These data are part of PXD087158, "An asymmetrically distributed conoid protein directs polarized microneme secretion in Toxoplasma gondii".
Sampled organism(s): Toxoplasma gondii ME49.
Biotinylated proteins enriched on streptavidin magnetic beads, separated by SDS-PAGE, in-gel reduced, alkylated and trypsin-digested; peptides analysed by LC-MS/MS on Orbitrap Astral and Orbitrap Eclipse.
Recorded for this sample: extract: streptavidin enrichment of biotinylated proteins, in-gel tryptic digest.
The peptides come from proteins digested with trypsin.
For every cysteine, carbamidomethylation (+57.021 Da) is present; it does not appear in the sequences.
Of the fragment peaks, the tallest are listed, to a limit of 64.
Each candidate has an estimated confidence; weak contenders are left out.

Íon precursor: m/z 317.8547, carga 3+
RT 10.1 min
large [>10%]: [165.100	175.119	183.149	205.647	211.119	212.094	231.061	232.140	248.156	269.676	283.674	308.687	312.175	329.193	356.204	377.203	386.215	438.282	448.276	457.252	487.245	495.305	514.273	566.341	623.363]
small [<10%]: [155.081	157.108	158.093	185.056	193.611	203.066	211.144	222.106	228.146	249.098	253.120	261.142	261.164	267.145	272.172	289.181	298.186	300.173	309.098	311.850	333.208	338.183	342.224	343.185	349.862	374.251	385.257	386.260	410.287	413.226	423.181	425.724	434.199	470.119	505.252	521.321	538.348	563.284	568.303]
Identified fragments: 175.119 = y1 | 232.140 = y2 | 329.193 = y3 | 165.100 = y3 2+ | 386.215 = y4 | 193.611 = y4 2+ | 457.252 = y5 | 514.273 = y6 | 228.146 = b2 | 438.282 = b4 | 495.305 = b5 | 248.156 = b5 2+ | 566.341 = b6 | 283.674 = b6 2+ | 623.363 = b7 | 157.108 = y1-H2O | 158.093 = y1-NH3 | 211.119 = b2-NH3 | 410.287 = a4 | 538.348 = a6 | 311.850 = prec-H2O 3+ | 312.175 = prec-NH3 3+ | 155.081 = int(GP) | 183.149 = int(PI-CO) | 211.144 = int(PI)
Peptide candidates:
- ARPIGAGPGR, probability 99%
Elemental formula: C40H70N16O11
Bond coverage: 7 of 9
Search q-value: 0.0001
Residues the ladder does not order: A1-R2, P3-I4